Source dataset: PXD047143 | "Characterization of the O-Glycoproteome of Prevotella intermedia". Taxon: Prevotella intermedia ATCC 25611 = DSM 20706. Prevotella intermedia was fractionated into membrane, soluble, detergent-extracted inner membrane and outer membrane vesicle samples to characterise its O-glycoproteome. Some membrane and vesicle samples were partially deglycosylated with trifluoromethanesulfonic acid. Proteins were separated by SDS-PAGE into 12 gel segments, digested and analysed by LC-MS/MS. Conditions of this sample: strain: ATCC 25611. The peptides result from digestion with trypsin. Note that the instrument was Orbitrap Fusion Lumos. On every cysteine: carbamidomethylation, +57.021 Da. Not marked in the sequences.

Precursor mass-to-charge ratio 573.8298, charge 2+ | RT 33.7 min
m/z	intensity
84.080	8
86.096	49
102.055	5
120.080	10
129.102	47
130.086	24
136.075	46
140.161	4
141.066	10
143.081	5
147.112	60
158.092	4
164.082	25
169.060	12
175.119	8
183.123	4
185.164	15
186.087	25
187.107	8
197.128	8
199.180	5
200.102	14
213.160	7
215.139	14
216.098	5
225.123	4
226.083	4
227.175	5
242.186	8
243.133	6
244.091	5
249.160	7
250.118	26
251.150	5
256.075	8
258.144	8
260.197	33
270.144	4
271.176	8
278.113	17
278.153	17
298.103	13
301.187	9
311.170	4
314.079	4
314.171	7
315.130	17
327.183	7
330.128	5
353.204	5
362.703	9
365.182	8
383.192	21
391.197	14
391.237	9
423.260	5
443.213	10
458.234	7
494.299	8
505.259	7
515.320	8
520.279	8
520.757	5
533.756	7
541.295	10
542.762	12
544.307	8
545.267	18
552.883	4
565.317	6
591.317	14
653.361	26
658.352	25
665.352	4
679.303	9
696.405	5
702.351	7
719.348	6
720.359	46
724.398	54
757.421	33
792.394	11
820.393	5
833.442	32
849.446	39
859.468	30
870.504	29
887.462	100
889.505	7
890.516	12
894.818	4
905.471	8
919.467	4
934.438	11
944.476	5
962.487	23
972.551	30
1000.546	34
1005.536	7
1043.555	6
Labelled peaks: 147.11 (y1 +K), 260.20 (y2 +I), 423.26 (y3 +Y), 494.30 (y4 +A), 183.12 (b1 +[Delta:H(2)C(2)]-R), 653.36 (b5), 327.18 (b5^2+), 724.40 (b6 +A), 362.70 (b6^2+), 887.46 (b7 +Y), 1000.55 (b8 +I), 129.10 (y1-18), 130.09 (y1-17), 242.19 (y2-18), 696.41 (a6), 859.47 (a7), 972.55 (a8), 565.32 (p-17^2+), 84.08 (K-17 immonium), 86.10 (L/I immonium), 102.06 (E immonium), 136.08 (Y immonium)
Best candidate: [Delta:H(2)C(2)]-REIVEAYIK (uncertain)